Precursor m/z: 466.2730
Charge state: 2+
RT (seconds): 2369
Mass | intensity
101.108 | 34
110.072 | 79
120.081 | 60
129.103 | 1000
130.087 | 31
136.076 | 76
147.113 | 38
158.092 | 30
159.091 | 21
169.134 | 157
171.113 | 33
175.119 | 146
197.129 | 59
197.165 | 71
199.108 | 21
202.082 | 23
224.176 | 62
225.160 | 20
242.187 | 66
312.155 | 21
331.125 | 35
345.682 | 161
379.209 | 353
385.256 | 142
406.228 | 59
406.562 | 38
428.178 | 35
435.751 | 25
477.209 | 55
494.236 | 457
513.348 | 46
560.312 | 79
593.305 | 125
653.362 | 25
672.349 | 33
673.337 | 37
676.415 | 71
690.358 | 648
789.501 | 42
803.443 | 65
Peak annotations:
175.119,y1+ +R
379.209,y3+ +GF
494.236,y4+ +N[+0.9840]
593.305,y5+ +V
690.358,y6+ +P
345.682,y6++
803.443,y7+ +L
242.187,b2+ +KL
158.092,y1-NH3+
477.209,y4-NH3+
673.337,y6-NH3+
224.176,b2-H2O+
225.160,b2-NH3+
101.108,a1+
169.134,int(PV-CO)
197.129,int(PV)
312.155,int(PVN[+0.9840])
120.081,imm. F
Best hit: KLPVN[+0.9840]GFR, probability 0.99
Mods: deamidation on N5; Molecular formula: C43H70N12O11; Calculated monoisotopic mass: 930.5287 Da; Share of listed intensity explained: 56%; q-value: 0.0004; Precursor neutral mass: 930.531 Da; Order not shown by the fragments: G6-F7

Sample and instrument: The sample is from Homo sapiens. Conditions of this sample: strain: VCaP; material: prostate cancer cell line. The proteins had been digested by trypsin. Recorded with HCD fragmentation (instrument: Q Exactive Plus).